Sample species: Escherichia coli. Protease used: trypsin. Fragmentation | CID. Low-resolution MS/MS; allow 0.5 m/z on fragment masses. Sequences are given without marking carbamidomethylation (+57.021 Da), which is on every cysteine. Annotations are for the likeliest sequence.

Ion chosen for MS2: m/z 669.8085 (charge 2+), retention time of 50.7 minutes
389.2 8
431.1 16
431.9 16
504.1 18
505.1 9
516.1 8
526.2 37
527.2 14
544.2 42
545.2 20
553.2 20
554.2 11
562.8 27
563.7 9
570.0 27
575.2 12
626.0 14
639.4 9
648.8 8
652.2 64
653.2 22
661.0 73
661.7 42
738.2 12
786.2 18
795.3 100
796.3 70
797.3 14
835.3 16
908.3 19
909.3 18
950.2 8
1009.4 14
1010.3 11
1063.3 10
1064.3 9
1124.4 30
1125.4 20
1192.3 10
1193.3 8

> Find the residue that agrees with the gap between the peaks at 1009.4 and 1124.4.
The observed gap, 115.0, agrees with the residue mass of aspartate (D), 115.0.

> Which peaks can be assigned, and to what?
389.2 is y3+, 504.1 is y4+, 575.2 is y5+, 738.2 is y6+, 795.3 is y7+, 908.3 is y8+, 1009.4 is y9+, 1124.4 is y10+, 562.8 is y10++, 431.1 is b4+, 544.2 is b5+, 835.3 is b8+, 950.2 is b9+, 1063.3 is b10+, 1192.3 is b11+, 526.2 is b5-H2O+, 516.1 is a5+, 661.0 is parent-H2O++, 661.7 is parent-NH3++, 527.2 is b5-H2O+ isotope, 545.2 is b5+ isotope, 1125.4 is y10+ isotope, 1193.3 is b11+ isotope

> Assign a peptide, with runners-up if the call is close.
- DVDTLGM[+31.9898]ADIEK (0.90)

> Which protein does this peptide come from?
Dihydrolipoyllysine-residue succinyltransferase component of 2-oxoglutarate dehydrogenase complex (sucB, P0AFG7), residues 286 to 297.

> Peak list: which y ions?
y3, y4, y5, y6, y7, y8, y9 and y10.

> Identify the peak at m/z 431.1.
That peak, m/z 431.1, is b4+: the first 4 residues (DVDT), charge 1+.